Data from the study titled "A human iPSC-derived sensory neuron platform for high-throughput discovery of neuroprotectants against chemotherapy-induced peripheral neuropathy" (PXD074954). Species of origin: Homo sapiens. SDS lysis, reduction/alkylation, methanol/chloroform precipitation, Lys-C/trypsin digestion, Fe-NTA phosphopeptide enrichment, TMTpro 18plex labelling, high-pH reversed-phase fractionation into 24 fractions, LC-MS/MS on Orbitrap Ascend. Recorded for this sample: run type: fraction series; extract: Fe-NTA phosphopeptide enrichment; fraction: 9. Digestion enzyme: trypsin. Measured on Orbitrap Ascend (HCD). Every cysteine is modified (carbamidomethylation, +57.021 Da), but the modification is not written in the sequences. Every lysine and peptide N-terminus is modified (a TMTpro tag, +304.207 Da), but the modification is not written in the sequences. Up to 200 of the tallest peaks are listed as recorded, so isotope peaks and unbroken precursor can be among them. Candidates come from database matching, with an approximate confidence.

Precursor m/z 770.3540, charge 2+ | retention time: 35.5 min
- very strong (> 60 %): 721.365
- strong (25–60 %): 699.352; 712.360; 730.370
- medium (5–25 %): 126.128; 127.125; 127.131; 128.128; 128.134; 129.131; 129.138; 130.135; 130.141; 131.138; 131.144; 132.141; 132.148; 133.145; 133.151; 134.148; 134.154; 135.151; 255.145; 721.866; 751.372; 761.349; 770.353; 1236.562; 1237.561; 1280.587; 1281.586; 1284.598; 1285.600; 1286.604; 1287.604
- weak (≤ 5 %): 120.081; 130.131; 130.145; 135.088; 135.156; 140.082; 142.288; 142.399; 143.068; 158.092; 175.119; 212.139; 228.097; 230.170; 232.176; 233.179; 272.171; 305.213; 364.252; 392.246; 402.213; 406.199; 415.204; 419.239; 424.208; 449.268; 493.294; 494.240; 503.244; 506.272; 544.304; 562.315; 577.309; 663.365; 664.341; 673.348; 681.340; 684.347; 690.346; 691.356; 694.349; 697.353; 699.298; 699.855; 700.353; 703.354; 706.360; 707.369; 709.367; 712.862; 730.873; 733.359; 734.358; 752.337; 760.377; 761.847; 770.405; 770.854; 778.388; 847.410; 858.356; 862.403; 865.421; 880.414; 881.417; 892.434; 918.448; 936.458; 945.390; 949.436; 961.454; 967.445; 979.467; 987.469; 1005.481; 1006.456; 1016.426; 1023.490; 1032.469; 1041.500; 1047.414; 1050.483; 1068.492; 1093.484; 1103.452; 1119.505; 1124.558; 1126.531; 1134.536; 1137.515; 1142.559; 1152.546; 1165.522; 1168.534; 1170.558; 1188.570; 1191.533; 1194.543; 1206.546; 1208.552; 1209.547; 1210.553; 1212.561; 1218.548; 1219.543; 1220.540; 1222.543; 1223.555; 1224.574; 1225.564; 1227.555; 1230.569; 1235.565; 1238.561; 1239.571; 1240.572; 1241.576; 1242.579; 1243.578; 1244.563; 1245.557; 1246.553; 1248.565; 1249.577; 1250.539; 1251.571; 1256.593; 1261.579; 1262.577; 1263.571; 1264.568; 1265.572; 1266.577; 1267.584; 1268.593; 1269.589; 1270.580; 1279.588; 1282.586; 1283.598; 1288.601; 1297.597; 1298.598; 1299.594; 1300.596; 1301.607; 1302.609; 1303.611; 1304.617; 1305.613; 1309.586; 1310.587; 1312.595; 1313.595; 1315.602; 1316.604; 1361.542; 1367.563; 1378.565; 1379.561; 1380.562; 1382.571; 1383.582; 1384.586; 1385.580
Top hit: STS(+79.97)ESSASFPR
Match probability: 98%
Modified residues: phosphorylation on S3 | Calculated monoisotopic mass: 1538.6939 Da | Intensity explained: 54% | Bond coverage: 10 of 10 | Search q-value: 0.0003 | Taxon: Homo sapiens | Neutral mass: 1538.693 Da | Order taken from the database: none
Peak labels:
ion	m/z
F immonium	120.081
reporter ion	126.128
reporter ion	127.125
reporter ion	127.131
reporter ion	128.128
reporter ion	128.134
reporter ion	129.131
reporter ion	129.138
reporter ion	130.131
reporter ion	130.135
reporter ion	130.141
reporter ion	130.145
reporter ion	131.138
reporter ion	131.144
reporter ion	132.141
reporter ion	132.148
reporter ion	133.145
reporter ion	133.151
reporter ion	134.148
reporter ion	134.154
reporter ion	135.151
reporter ion	135.156
y1-NH3	158.092
y1	175.119
y2-NH3	255.145
y2	272.171
tag ion	305.213
a1	364.252
b1	392.246
y3-NH3	402.213
y3	419.239
b2	493.294
y4	506.272
b3-H3PO4	562.315
y5	577.309
y6	664.341
parent-H3PO4++	721.365
parent-H3PO4++ isotope	721.866
y7-H2O	733.359
y7-H2O isotope	734.358
y7	751.372
parent-H2O++	761.349
parent-H2O++ isotope	761.847
parent++	770.353
parent++ isotope	770.854
b5-H3PO4	778.388
b5-H2O	858.356
y8-H2O	862.403
b6-H3PO4	865.421
y8	880.414
y8 isotope	881.417
b7-H3PO4	936.458
b6-H2O	945.390
y9-H3PO4	949.436
b7-H2O	1016.426
b8-H3PO4	1023.490
y9	1047.414
y10-H3PO4	1050.483
b8-H2O	1103.452
b9-H3PO4	1170.558